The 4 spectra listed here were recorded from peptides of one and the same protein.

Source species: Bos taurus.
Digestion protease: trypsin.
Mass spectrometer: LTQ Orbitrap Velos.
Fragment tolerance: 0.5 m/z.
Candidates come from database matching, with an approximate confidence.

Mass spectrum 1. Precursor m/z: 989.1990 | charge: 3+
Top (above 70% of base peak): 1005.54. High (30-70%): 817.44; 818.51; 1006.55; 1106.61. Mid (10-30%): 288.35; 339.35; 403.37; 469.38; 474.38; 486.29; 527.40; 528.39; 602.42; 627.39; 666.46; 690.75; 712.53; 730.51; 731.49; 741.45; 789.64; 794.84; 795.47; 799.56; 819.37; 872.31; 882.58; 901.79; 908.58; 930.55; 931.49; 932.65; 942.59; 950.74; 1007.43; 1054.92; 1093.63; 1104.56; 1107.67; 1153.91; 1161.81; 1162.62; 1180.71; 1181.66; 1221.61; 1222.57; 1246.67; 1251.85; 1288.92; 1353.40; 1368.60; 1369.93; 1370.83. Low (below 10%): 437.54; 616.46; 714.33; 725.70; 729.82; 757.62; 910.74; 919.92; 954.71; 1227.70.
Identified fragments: {"666.46": "y5", "795.47": "y6", "908.58": "y7", "1005.54": "y8", "1106.61": "y9", "1221.61": "y10", "1368.60": "y11", "1104.56": "y19²⁺", "1161.81": "y20²⁺", "1353.40": "y24²⁺", "1370.83": "b13", "799.56": "b15²⁺", "930.55": "b17²⁺", "627.39": "b6-NH3", "741.45": "b7-NH3 or y12²⁺", "1006.55": "y8 isotope", "1107.67": "y9 isotope", "1222.57": "y10 isotope"}
Peptide matches:
- IFIGNVNNSGLKINLFDTPLETQYVR | 0.99

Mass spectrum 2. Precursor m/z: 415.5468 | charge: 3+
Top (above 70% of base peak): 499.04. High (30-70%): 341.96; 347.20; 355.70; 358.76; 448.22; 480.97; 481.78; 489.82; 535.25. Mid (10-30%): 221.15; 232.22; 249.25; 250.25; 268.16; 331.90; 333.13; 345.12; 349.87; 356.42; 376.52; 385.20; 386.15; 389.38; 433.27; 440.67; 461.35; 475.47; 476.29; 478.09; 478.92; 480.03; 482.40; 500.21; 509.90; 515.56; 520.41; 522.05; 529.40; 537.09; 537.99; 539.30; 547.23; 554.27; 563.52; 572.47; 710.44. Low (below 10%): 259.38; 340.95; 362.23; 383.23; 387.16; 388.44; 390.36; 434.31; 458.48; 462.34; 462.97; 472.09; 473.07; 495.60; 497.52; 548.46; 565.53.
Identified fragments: {"232.22": "y2", "347.20": "y3", "448.22": "y4", "535.25": "y5", "268.16": "y5²⁺", "349.87": "y6²⁺", "385.20": "y7²⁺", "499.04": "y9²⁺", "572.47": "y10²⁺", "710.44": "b6", "355.70": "b6²⁺", "221.15": "a2"}
Peptide matches:
- TFKVAYSTDGR | 0.99

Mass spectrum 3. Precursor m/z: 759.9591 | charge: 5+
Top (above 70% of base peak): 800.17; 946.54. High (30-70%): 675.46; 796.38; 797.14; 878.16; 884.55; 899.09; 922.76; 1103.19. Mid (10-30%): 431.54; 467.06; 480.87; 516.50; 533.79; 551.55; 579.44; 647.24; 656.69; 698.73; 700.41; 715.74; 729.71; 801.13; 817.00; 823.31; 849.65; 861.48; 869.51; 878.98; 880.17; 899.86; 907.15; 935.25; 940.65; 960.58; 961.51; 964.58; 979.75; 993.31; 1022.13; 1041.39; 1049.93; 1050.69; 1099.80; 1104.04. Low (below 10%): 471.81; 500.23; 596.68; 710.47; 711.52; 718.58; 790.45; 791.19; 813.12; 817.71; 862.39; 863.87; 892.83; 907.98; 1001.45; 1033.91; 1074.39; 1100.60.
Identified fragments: {"675.46": "y7", "790.45": "y8", "800.17": "y14²⁺", "1103.19": "y20²⁺", "899.09": "y24³⁺", "922.76": "y25³⁺", "946.54": "y26³⁺", "861.48": "b7", "960.58": "b8", "480.87": "b8²⁺", "516.50": "b9²⁺", "711.52": "b12²⁺", "796.38": "b14²⁺", "1049.93": "b19²⁺", "1099.80": "b20²⁺", "878.16": "b15²⁺ or y16²⁺", "862.39": "b7 isotope"}
Peptide matches:
- DFGHIQYVAAYRVAYGDDGVTWTEYKDPGASESK | 0.99

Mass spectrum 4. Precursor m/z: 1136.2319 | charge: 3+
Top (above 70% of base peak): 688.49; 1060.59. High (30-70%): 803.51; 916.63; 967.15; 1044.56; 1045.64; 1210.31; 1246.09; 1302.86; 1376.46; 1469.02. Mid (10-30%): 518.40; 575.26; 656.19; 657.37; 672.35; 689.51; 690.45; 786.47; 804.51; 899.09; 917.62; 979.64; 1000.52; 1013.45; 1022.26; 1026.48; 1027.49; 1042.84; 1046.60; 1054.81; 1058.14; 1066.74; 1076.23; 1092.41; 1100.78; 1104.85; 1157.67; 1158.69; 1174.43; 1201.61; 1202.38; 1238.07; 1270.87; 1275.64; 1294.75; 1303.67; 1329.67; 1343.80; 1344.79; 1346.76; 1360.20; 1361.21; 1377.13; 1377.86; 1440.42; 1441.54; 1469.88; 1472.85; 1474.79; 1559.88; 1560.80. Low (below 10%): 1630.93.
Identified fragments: {"518.40": "y4", "575.26": "y5", "688.49": "y6", "916.63": "y8", "1044.56": "y9", "1157.67": "y10", "1343.80": "y11", "1472.85": "y12", "1559.88": "y13", "1630.93": "y14", "967.15": "y17²⁺", "1066.74": "y19²⁺", "1210.31": "y21²⁺", "1376.46": "y24²⁺", "1440.42": "y25²⁺", "1469.02": "y26²⁺", "1060.59": "y28³⁺", "1275.64": "b11", "1346.76": "b12", "1474.79": "b13", "1360.20": "b24²⁺", "1329.67": "b12-NH3", "786.47": "b7-NH3 or y7-NH3", "803.51": "y7 or b7", "1022.26": "y18-H2O²⁺ or y27³⁺", "1246.09": "b22²⁺ or y22²⁺", "1302.86": "y23²⁺ or b23²⁺", "689.51": "y6 isotope", "917.62": "y8 isotope", "1045.64": "y9 isotope", "1158.69": "y10 isotope", "1344.79": "y11 isotope", "1560.80": "y13 isotope"}
Peptide matches:
- LDNQGKFNAWTAQTNSASEWLQIDLGSQKR | 0.99

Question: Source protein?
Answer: Lactadherin (MFGE8, Q95114).

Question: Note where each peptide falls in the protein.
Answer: TFKVAYSTDGR (196-206), IFIGNVNNSGLKINLFDTPLETQYVR (221-246), LDNQGKFNAWTAQTNSASEWLQIDLGSQKR (309-338), DFGHIQYVAAYRVAYGDDGVTWTEYKDPGASESK (349-382).

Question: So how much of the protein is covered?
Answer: The peptides cover 101 of the 427 residues, i.e. 24%.